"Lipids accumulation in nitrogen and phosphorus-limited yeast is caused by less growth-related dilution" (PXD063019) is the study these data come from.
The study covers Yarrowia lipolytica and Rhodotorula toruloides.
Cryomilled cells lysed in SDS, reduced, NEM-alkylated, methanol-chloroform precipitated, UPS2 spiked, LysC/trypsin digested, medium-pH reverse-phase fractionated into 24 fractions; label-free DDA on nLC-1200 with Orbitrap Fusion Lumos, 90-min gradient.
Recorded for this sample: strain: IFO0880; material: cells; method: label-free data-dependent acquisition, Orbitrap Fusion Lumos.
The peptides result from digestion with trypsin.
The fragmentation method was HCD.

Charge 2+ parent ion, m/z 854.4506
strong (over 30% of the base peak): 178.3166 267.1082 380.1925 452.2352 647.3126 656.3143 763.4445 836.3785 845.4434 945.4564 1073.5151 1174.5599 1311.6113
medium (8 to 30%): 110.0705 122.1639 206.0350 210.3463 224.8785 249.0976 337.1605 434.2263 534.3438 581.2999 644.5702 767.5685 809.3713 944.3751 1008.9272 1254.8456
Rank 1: IGIIHTGAPAGGMNAATR [0.60]; something else [0.40]
Observed mass: 1706.887 Da
Peaks accounted for: 945.4564 (y10), 1073.5151 (y12), 1174.5599 (y13), 845.4434 (precursor-H2O++), 763.4445 (b8), 647.3126 (y14-H2O++), 1311.6113 (y14), 656.3143 (y14++), 534.3438 (b5), 110.0705 (immonium H)